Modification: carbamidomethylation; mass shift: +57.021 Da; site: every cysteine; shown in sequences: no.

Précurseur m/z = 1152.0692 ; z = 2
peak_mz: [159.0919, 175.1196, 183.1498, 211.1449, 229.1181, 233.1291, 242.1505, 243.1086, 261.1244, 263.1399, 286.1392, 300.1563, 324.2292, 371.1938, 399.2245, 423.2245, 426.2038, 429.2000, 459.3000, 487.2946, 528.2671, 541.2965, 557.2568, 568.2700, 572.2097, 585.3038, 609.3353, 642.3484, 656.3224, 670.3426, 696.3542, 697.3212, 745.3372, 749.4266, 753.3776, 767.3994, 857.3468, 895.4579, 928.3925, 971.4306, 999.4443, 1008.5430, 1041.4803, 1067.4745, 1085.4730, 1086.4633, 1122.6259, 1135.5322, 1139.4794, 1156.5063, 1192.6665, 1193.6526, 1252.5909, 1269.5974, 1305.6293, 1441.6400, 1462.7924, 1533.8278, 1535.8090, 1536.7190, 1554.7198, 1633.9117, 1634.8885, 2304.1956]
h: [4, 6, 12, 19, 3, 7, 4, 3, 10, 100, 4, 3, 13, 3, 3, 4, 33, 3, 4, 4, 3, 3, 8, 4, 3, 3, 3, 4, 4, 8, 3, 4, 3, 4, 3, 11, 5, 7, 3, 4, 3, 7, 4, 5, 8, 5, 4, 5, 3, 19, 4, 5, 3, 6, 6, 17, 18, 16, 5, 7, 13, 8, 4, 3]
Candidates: {"NAGLSAACGPDAALGDLPLIYPF": "very likely"}
Mods: only the fixed ones
Calculated monoisotopic mass: 2302.1304 Da
Error: -2.8 ppm
Bond coverage: 10 of 22
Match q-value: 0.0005
Taxon: Streptomyces rimosus
Order taken from the database: N1-G3, L4-A7, G9-A12, G15-D16, P18-I20, P22-F23
Identified fragments:
ion	m/z
int LP-CO	183.1498
int LP	211.1449
int DL	229.1181
int YP-CO	233.1291
int AGL	242.1505
b3	243.1086
int YP	261.1244
y2	263.1399
int LGD	286.1392
int LPL	324.2292
int DAAL	371.1938
int LGDL	399.2245
y3	426.2038
int PLIY	487.2946
b7-NH3	568.2700
b7	585.3038
b8	745.3372
y6	749.4266
b12-H2O	1067.4745
b12	1085.4730
b13-NH3	1139.4794
b13	1156.5063
b14	1269.5974
b16	1441.6400
b17-H2O	1536.7190
b17	1554.7198

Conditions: The origin of the sample is Streptomyces rimosus subsp. rimosus. Conditions of this sample: material: cells. enzyme=trypsin. Instrument for these spectra: Q Exactive HF. Fragment m/z values are singly charged equivalents where a charge could be assigned, and as recorded otherwise.